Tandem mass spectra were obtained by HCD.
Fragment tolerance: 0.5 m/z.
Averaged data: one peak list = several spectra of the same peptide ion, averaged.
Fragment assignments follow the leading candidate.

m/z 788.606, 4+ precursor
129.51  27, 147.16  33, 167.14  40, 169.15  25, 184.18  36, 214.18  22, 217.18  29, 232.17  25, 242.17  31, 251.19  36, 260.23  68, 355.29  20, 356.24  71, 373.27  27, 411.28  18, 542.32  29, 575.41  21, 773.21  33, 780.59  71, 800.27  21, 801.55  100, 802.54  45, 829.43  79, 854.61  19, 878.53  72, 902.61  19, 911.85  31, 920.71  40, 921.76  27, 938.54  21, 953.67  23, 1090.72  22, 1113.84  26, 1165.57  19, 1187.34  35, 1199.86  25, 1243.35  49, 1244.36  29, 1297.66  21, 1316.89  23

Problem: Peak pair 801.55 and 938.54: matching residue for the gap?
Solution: Subtraction gives 136.99, which matches the residue mass of histidine (H) (137.06).

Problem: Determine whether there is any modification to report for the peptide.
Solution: Reportable modification: yes; oxidation on M4.

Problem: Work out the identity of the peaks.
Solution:
801.55 → y6
829.43 → y20+++
878.53 → y21+++
356.24 → b3-NH3
260.23 → y2
1243.35 → y20++
802.54 → y6 iso1
920.71 → y14++
147.16 → y1
242.17 → b2-H2O or y2-H2O
373.27 → b3
232.17 → a2
1199.86 → y19++
1316.89 → y21++
575.41 → y4
938.54 → y7
800.27 → y19+++
1297.66 → y10
355.29 → b3-H2O

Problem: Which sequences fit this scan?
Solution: QMLM[Oxidation]FSSDQDLHEYITEEHPEWELK (confident)

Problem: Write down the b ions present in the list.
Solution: b3.